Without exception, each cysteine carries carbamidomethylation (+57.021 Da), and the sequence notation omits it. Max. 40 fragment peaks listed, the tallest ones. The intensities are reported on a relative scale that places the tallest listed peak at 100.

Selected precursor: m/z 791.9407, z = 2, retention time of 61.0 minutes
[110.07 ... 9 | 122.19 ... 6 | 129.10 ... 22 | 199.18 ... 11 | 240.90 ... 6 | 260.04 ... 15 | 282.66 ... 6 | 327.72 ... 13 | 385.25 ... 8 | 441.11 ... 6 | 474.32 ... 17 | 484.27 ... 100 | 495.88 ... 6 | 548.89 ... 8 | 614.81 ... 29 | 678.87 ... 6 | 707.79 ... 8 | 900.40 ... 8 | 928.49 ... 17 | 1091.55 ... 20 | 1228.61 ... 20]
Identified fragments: 385.25 y3 | 928.49 y8 | 1091.55 y9 | 1228.61 y10 | 614.81 y10^2 | 474.32 b4-H2O | 199.18 a2 | 110.07 immonium H
ID: ILKHYSDNVQPLR
Confidence: 0.90
PTMs: none | Calculated monoisotopic mass: 1581.8627 Da | Precursor mass error: +2.6 ppm | Backbone bonds with an ion: 4 of 12 | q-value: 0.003 | Measured neutral mass: 1581.867 Da | Residues the ladder does not order: I1-K3, S6-Q10, P11-R13

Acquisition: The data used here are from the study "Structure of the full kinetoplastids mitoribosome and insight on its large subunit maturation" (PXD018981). Species listed for the study: Leishmania tarentolae and Trypanosoma cruzi cruzi. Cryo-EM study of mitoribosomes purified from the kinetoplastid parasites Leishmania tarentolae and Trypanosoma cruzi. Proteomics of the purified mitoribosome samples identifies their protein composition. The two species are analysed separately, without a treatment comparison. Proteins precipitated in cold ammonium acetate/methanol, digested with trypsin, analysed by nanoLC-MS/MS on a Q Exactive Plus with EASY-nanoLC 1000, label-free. Cleavage enzyme: trypsin.